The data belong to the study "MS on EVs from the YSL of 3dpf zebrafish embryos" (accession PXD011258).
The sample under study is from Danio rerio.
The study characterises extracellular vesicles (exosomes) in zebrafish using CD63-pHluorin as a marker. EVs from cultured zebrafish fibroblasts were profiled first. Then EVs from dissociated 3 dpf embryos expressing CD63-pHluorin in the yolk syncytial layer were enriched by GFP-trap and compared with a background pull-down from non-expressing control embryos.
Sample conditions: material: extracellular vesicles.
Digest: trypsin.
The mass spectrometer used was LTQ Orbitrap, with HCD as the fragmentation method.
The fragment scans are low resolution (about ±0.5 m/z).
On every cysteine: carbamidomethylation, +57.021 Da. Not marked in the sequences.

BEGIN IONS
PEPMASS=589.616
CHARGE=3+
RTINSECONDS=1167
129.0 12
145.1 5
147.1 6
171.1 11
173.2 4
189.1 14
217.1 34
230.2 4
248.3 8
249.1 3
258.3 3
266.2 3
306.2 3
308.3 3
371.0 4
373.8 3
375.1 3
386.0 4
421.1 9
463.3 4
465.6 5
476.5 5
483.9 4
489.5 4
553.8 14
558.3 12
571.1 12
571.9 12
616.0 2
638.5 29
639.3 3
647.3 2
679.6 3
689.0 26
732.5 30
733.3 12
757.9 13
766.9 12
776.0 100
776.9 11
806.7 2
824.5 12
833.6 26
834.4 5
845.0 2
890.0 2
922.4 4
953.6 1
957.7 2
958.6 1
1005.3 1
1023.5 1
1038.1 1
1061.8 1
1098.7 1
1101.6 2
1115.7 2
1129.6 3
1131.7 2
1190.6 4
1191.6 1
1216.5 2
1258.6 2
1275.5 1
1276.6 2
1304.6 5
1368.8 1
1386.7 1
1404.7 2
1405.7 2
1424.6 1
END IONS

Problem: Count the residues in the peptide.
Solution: Number of residues: 17.

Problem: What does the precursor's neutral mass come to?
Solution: With 1.00728 as the proton mass, (m/z − 1.00728) × 3 = 1765.826 Da.

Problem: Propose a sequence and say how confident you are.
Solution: TDSSTCSAGRPASQLTK
Confidence: 0.99
Other candidates: none in contention

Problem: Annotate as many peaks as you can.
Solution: y1 (147.1), y2 (248.3), y4 (489.5), y11 (1115.7), y12++ (638.5), y13++ (689.0), y14++ (732.5), y15++ (776.0), y16++ (833.6), b2 (217.1), y1-H2O (129.0), y2-H2O (230.2), y12-NH3 (1258.6), y15-H2O++ (766.9), y16-H2O++ (824.5), a2 (189.1), y11++ or y5-H2O (558.3)

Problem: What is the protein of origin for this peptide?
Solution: Uncharacterized protein LOC449685 precursor (im:6908808, Q1RM63), residues 151 to 167.

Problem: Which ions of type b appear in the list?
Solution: b2.

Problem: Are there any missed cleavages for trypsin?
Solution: No missed sites.

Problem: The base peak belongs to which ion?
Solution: m/z 776.0 is identified as y15++, representing the last 15 residues (SSTCSAGRPASQLTK), charge 2+.